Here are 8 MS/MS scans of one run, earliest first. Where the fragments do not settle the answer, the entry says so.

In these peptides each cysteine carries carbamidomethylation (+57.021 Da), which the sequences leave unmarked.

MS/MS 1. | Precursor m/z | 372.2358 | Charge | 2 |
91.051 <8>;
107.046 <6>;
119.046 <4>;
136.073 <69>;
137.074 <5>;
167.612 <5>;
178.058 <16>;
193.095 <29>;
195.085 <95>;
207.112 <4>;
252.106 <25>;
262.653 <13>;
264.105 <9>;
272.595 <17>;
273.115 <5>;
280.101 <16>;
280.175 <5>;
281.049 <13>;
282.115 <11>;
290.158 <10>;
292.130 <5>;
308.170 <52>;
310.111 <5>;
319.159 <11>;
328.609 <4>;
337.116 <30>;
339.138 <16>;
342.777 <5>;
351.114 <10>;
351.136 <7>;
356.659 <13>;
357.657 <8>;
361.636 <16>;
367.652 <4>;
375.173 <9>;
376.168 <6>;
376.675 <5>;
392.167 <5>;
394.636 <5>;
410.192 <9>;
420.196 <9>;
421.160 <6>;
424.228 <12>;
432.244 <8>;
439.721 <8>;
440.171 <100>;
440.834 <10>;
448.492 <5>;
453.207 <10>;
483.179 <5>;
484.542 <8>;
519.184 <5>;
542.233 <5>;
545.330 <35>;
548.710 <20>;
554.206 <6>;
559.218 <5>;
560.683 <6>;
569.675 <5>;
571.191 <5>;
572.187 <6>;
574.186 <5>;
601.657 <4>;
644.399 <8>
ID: VVILGDK [0.90]
Formula: C34H62N8O10 | Monoisotopic mass: 742.4589 Da | Precursor mass error: -2.5 ppm | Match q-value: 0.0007
Fragment ions: 545.330 [y5] | 319.159 [y3] | 432.244 [y4] | 644.399 [y6]

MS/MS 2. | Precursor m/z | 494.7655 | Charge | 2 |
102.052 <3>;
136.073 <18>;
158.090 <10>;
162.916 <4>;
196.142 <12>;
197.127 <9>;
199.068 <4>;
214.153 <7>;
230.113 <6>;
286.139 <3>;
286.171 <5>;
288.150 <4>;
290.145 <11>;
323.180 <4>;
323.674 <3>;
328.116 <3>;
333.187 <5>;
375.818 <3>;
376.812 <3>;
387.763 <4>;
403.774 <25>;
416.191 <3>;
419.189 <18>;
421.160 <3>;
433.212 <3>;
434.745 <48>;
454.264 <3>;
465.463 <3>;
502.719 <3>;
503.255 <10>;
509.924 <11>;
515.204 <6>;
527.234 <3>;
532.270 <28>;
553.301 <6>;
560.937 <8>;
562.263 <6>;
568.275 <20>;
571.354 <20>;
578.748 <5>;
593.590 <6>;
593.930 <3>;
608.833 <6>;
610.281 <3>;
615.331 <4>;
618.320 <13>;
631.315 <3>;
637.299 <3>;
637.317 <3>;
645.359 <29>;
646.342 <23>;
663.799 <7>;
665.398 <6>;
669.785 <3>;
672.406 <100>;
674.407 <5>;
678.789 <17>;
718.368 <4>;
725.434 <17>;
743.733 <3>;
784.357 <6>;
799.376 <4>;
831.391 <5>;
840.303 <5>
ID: TGALPGMVSR [0.60] / other [0.40]
Fragment ions: 646.342 [y6] | 158.090 [y1-NH3] | 230.113 [b3] | 323.674 [y6++]

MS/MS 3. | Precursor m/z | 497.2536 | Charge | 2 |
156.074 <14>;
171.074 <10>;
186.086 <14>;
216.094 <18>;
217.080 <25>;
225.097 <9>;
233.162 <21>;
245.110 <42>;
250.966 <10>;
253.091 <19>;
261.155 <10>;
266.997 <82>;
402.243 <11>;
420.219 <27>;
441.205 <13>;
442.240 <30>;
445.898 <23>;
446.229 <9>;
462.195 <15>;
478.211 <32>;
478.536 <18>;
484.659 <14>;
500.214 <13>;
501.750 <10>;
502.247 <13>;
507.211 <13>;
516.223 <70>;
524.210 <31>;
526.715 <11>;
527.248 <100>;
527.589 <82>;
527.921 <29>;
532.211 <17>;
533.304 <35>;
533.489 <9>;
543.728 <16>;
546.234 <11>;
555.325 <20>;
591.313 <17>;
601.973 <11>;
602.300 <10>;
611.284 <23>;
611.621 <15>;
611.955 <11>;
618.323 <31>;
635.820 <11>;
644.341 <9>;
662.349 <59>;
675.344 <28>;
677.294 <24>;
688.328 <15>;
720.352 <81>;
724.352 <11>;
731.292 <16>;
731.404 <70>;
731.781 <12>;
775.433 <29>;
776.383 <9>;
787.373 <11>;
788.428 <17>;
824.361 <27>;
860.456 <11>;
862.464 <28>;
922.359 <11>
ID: MSIEISASR [0.90]
Formula: C40H72N12O15S | Monoisotopic mass: 992.4961 Da | Precursor mass error: -3.5 ppm | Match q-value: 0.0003
Fragment ions: 662.349 [y6] | 533.304 [y5] | 775.433 [y7] | 862.464 [y8] | 420.219 [y4] | 644.341 [y6-H2O]

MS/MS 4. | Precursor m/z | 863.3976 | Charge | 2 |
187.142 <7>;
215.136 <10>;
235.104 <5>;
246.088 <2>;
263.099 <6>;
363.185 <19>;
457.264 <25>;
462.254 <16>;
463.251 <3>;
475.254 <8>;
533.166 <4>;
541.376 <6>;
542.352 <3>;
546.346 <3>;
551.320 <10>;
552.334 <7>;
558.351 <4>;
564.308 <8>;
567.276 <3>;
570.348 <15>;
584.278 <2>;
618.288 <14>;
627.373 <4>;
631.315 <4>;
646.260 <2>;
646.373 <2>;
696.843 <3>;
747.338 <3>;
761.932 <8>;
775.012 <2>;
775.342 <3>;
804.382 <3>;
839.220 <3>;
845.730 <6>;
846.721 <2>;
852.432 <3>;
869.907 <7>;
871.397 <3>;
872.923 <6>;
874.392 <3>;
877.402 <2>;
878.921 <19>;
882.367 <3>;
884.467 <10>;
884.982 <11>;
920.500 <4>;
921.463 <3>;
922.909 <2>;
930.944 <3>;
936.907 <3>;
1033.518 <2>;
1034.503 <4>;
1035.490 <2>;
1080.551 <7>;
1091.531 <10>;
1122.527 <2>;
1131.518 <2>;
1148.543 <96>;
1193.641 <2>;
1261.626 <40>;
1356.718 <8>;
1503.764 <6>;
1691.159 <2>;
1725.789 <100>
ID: NCEEICPTDAIYLK [0.60] / other [0.40]
Fragment ions: 1080.551 [y9] | 920.500 [y8] | 533.166 [b4] | 646.260 [b5] | 1193.641 [y10]

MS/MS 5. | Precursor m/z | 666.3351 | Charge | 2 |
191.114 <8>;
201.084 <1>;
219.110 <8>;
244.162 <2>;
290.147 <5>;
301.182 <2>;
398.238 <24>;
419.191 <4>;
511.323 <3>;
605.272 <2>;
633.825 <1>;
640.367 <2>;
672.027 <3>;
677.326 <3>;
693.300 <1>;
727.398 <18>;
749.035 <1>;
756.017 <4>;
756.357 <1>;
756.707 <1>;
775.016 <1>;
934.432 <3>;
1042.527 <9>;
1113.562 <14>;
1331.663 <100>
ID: AFAEWSEIPGPK [0.99]
Formula: C63H90N14O18 | Monoisotopic mass: 1330.6558 Da | Precursor mass error: -0.1 ppm | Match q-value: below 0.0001
Fragment ions: 1331.663 [parent] | 398.238 [y4] | 727.398 [y7] | 1113.562 [y10] | 1042.527 [y9] | 219.110 [b2] | 191.114 [a2] | 290.147 [b3] | 419.191 [b4] | 934.432 [b8] | 511.323 [y5] | 640.367 [y6] | 605.272 [b5] | 301.182 [y3] | 244.162 [y2] | 201.084 [internal AE]

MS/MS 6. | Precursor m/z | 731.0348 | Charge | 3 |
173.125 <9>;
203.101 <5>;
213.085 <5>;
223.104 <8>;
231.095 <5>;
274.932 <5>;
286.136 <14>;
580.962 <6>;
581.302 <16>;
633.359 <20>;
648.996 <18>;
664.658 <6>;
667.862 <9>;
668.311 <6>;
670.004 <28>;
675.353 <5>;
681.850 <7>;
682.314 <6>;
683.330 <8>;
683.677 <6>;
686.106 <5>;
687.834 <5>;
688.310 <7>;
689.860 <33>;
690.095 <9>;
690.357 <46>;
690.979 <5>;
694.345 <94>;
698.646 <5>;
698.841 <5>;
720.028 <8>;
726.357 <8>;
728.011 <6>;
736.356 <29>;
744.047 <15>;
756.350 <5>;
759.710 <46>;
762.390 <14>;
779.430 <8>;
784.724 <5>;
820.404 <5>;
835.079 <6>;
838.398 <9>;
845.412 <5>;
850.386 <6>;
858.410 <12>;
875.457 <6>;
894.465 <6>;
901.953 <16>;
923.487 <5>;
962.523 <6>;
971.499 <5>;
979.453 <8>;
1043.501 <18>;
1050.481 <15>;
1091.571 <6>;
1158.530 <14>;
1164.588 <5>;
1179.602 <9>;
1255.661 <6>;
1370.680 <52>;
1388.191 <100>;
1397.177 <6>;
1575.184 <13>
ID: SHASVVYNLEETEVPEFLK [0.90]
Formula: C99H151N23O33 | Monoisotopic mass: 2190.0845 Da | Precursor mass error: -0.9 ppm | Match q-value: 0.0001
Fragment ions: 633.359 [y5] | 581.302 [b6] | 858.410 [b8] | 726.357 [b7-H2O] | 962.523 [y8] | 1091.571 [y9] | 971.499 [b9]

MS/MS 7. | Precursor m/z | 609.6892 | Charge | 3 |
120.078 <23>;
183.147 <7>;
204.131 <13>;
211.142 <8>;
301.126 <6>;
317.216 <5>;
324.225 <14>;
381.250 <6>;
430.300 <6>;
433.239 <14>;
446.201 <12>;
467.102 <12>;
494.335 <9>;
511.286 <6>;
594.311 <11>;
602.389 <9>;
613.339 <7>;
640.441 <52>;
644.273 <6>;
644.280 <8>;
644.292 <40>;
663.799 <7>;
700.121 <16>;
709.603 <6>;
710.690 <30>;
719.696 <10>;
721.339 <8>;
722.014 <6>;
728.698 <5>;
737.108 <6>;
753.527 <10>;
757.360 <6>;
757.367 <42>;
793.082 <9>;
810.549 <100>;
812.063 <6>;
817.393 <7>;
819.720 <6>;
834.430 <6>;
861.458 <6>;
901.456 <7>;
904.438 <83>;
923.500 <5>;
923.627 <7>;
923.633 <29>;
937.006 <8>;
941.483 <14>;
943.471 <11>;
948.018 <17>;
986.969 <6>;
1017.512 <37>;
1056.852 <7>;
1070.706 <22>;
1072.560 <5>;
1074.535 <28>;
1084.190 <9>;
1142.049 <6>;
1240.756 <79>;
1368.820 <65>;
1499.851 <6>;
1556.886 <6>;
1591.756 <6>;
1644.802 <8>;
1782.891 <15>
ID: HYSAQGLFIGLPILIGK [0.99]
Formula: C88H139N21O21 | Monoisotopic mass: 1826.0454 Da | Precursor mass error: +0.2 ppm | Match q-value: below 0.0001
Fragment ions: 810.549 [y8] | 904.438 [b8] | 640.441 [y6] | 1017.512 [b9] | 1074.535 [b10] | 120.078 [imm F] | 1070.706 [y10] | 324.225 [internal LPI] | 204.131 [y2] | 594.311 [b11++] | 753.527 [y7] | 494.335 [internal PILIG] | 644.280 [b6] | 923.627 [y9] | 430.300 [y4] | 757.360 [b7] | 301.126 [b2] | 381.250 [internal IGLP] | 317.216 [y3]

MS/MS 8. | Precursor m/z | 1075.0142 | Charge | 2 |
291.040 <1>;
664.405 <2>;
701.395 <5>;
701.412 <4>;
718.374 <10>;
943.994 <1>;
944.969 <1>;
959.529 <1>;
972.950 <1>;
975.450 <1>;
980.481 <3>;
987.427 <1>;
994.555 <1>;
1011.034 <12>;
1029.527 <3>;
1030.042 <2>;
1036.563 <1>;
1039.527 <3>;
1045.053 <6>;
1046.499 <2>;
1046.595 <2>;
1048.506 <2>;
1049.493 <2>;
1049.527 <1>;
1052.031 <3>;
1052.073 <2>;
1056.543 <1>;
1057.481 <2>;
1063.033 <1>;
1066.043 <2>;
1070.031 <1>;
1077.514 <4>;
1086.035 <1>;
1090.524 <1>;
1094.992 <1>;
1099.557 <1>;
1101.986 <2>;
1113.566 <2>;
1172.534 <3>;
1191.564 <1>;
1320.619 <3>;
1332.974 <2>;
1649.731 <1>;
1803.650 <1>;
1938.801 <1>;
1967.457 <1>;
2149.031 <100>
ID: SIVSIDDVETEDFYEIFK [0.60] / other [0.40]
Fragment ions: 2149.031 [parent] | 1320.619 [y10] | 1090.524 [y8] | 1649.731 [y13] | 1191.564 [y9]

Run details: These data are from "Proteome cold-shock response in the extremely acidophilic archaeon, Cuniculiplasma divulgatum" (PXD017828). Sample from Cuniculiplasma divulgatum. The sample: strain: S5 (JCM 30642T); material: cells; medium: modified DSMZ medium 88. Protease for the digest: trypsin.